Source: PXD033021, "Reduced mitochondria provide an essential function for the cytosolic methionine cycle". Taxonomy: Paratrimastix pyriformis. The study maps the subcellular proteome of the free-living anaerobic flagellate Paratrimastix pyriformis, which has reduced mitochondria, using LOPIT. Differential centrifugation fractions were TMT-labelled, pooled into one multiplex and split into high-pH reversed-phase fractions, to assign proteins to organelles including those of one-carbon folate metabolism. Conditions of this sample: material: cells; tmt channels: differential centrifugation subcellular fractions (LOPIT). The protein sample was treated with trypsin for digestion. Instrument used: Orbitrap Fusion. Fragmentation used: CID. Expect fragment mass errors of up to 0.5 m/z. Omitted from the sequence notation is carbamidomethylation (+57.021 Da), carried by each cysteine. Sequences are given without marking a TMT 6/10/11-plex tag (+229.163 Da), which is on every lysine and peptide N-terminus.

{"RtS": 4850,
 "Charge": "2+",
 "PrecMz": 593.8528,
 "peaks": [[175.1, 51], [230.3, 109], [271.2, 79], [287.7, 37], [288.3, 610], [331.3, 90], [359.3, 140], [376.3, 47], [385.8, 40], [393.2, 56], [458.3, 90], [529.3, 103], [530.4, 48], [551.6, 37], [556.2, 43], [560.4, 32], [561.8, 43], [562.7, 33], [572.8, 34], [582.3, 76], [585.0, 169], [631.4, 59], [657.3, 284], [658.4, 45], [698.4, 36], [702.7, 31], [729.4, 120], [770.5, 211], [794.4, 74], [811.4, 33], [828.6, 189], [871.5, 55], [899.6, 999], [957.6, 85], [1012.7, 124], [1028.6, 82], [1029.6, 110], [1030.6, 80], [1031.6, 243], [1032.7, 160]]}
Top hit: EVAQLELR
Probability correct: 0.99
Monoisotopic mass: 1185.6920 Da
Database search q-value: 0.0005
Protein match: WASH complex subunit 5 (PAPYR_7328, A0ABQ8UDC0)
Order not shown by the fragments: none
Fragment ions:
ion	m/z
y1+	175.1
y2+	288.3
y6+	729.4
y7+	828.6
b1+	359.3
b2+	458.3
b3+	529.3
b4+	657.3
b5+	770.5
b6+	899.6
b7+	1012.7
y2-NH3+	271.2
y7-NH3+	811.4
a1+	331.3
a6+	871.5
p-H2O++	585.0